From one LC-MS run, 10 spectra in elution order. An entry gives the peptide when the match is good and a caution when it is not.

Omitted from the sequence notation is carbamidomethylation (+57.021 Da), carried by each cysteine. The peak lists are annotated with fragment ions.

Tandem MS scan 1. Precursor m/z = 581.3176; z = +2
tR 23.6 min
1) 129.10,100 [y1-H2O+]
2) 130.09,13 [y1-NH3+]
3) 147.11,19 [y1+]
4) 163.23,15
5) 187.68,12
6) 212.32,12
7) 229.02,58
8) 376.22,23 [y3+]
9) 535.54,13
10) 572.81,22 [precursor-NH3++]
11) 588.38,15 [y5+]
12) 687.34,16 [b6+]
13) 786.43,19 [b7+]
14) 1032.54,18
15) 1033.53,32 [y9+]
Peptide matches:
1. KDCAVIVTQK	99%

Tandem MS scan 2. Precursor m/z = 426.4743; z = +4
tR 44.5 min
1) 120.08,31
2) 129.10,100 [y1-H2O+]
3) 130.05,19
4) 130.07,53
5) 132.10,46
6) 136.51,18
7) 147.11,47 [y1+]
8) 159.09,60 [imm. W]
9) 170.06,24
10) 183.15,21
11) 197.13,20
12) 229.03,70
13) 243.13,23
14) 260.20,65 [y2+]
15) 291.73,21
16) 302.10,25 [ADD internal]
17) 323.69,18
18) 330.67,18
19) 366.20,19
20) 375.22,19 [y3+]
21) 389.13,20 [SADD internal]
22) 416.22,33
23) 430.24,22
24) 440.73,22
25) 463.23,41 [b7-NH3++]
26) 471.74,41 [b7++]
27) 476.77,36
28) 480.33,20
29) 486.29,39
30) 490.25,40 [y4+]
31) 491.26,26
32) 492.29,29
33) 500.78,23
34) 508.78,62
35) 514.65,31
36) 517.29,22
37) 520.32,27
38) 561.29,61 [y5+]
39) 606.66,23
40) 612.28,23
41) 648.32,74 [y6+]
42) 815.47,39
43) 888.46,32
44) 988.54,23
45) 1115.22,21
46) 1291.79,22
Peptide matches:
1. KEKNQWQLSADDLK	99%

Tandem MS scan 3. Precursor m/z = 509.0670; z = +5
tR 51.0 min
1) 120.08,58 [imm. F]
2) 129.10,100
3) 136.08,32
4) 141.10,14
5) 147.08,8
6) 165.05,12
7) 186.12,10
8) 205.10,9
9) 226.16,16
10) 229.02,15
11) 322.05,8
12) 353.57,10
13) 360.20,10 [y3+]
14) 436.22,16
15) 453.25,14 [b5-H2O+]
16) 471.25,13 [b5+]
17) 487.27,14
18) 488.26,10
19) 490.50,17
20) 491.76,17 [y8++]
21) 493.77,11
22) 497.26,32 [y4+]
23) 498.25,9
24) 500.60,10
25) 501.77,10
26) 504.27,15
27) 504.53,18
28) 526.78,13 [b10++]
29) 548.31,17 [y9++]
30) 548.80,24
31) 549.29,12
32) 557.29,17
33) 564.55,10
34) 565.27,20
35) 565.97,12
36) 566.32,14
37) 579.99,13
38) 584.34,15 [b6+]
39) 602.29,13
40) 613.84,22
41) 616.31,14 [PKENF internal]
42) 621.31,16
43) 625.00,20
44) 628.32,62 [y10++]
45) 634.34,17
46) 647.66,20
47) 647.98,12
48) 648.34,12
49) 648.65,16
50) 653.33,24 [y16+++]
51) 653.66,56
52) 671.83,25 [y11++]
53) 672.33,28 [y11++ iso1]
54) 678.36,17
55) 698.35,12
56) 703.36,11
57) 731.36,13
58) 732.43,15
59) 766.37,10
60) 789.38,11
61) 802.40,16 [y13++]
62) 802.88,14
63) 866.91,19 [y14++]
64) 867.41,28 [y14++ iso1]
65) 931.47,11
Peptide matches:
1. KSAPSIPKENFSCLTRLDHNRA	99%

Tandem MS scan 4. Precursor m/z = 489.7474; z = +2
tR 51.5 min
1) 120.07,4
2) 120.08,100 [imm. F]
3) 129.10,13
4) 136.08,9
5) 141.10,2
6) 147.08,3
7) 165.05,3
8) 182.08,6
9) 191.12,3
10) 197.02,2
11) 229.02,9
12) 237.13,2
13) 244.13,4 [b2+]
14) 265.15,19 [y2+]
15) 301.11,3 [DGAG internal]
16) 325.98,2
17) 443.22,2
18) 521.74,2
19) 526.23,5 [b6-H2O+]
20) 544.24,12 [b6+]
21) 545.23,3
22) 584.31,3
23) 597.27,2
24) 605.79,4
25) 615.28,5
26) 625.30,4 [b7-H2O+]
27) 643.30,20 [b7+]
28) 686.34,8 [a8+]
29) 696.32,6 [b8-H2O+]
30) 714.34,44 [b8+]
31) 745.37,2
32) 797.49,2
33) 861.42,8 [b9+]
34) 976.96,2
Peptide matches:
1. KDGAGDVAFV	99%

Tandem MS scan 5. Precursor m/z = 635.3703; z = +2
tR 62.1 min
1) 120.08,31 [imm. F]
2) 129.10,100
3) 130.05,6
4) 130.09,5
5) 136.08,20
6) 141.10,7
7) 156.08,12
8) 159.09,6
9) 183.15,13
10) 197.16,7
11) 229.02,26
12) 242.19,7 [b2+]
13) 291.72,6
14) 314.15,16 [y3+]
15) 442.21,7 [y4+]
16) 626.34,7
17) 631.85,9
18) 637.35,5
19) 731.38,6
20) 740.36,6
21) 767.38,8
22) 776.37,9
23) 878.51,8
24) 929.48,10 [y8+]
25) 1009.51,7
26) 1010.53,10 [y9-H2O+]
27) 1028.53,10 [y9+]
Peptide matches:
1. KIVNFLLQHSA	90%

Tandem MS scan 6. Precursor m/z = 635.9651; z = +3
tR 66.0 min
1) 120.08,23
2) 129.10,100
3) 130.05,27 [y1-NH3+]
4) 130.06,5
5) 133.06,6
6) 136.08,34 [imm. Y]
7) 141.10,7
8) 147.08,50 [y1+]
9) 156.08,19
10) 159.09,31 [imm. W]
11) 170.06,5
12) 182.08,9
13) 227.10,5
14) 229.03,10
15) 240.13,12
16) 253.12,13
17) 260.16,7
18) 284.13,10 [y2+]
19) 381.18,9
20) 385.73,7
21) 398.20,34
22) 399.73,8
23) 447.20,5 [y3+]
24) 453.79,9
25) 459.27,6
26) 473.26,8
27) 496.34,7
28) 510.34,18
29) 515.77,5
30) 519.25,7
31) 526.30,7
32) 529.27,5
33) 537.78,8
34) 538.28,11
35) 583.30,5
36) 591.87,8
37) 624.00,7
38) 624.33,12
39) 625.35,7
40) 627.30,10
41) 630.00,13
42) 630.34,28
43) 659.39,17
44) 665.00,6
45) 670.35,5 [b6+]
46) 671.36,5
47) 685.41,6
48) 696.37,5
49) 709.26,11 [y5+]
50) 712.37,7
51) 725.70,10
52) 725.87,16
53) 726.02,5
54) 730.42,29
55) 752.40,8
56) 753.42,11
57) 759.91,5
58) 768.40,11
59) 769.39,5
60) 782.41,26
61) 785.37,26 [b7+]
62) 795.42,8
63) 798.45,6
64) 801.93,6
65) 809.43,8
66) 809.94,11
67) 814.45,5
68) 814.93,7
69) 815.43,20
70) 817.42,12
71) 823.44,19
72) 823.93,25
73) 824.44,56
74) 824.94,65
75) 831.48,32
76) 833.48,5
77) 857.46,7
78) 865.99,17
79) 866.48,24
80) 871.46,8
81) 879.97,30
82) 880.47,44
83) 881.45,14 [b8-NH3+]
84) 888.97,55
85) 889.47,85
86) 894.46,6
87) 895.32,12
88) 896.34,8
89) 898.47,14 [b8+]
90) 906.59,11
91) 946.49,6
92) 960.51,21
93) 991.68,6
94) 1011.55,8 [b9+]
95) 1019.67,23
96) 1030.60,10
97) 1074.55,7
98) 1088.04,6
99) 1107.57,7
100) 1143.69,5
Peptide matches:
1. KIAENNDLLWM(ox)DYHQ	99%
Likely co-fragmented peptide: KEGVREVFETATRAALQ, 3+, precursor 635.68. Ions: y2+ 260.16, y6+ 659.39, y7+ 730.42, b7+ 798.45, y9+ 960.51, b9+ 1074.55, y10+ 1107.57

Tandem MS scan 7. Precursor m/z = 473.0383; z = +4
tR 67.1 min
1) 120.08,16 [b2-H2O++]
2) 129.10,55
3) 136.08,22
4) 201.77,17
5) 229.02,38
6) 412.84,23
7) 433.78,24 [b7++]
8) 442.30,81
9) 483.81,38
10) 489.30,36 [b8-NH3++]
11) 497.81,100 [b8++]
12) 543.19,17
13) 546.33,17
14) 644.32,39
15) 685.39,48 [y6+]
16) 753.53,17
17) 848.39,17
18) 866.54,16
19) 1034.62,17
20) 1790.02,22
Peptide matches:
1. KQLRLINQPLPDLKNV	60%

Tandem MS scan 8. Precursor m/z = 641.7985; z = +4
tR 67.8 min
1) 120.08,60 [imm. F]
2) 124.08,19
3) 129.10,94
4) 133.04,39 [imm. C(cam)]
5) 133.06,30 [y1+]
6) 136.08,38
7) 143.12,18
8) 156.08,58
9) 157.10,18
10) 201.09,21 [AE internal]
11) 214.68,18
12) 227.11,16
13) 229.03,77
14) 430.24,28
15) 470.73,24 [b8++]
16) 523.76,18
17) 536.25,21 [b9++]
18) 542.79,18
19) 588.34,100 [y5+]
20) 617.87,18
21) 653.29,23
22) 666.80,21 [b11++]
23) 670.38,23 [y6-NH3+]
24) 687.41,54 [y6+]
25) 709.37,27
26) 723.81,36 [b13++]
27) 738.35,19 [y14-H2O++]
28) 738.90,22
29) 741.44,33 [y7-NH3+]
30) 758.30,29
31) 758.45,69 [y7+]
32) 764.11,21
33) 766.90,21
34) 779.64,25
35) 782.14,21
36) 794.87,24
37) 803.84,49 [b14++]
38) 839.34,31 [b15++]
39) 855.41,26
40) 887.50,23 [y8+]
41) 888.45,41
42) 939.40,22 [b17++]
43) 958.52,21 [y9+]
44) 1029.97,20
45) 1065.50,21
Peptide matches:
1. PKHEFSVDMTCGGCAEAVSRVLN	90%

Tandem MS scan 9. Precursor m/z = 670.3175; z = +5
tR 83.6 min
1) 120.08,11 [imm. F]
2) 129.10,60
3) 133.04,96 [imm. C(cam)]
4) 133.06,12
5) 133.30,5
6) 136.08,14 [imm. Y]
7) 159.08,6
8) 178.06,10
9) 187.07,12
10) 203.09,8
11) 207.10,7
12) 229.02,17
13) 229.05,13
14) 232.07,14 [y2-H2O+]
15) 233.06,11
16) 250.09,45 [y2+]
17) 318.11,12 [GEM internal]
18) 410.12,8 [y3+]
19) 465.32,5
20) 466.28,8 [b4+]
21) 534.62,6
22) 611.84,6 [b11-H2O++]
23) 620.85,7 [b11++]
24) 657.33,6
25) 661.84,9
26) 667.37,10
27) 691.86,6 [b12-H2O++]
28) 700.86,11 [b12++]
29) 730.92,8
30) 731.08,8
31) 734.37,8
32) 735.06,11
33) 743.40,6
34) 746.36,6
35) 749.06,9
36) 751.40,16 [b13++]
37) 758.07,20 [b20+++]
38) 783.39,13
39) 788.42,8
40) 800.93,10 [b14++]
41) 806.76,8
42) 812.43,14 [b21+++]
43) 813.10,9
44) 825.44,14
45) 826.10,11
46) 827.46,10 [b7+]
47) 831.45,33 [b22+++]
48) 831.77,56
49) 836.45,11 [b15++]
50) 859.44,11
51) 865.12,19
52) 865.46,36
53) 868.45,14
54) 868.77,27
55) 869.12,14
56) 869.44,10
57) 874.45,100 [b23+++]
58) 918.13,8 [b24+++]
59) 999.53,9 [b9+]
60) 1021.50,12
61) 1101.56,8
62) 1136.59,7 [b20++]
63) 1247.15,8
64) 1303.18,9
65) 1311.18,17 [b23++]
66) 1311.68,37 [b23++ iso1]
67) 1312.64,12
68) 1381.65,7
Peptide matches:
1. KSLHTLFGDKLCTVATLRETYGEMADCCA	99%

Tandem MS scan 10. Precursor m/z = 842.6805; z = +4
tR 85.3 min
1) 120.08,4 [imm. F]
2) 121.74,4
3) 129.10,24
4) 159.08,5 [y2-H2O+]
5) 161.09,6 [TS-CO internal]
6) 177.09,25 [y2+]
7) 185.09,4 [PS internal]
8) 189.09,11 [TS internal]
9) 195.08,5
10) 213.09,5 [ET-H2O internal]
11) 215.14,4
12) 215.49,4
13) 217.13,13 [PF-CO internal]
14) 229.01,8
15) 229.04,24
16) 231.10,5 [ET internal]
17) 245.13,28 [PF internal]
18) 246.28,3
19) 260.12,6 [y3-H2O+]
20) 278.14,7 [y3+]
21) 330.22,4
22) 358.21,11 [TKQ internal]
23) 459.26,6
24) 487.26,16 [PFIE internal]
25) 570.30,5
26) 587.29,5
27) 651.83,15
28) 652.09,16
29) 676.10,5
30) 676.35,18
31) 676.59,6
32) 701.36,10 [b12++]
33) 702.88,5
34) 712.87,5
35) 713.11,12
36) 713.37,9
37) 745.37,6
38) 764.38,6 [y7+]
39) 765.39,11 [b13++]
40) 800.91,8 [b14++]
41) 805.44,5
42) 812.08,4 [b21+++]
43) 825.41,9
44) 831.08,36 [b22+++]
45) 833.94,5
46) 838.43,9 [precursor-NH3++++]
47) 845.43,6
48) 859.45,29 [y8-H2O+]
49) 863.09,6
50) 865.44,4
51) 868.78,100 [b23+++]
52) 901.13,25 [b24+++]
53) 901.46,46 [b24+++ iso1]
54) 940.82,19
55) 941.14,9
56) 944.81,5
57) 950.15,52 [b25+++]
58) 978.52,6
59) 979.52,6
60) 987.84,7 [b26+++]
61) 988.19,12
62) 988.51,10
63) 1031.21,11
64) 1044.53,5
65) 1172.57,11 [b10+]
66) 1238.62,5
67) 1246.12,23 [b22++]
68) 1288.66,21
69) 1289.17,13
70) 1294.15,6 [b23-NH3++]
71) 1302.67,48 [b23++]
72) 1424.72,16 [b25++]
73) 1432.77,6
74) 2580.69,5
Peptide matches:
1. KCDLPSRTVDTKQAQDLARSYGIPFIETSA	90%

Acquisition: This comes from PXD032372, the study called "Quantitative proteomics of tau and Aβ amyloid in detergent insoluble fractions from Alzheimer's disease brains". Species: Homo sapiens. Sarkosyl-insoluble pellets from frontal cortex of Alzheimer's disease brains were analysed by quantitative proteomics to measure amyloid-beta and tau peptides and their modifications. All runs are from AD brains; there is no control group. The sample: material: frontal cortex; clinical group: Alzheimer's disease. The proteins underwent Lys-N digestion. Instrument = Orbitrap Eclipse; fragmentation = HCD.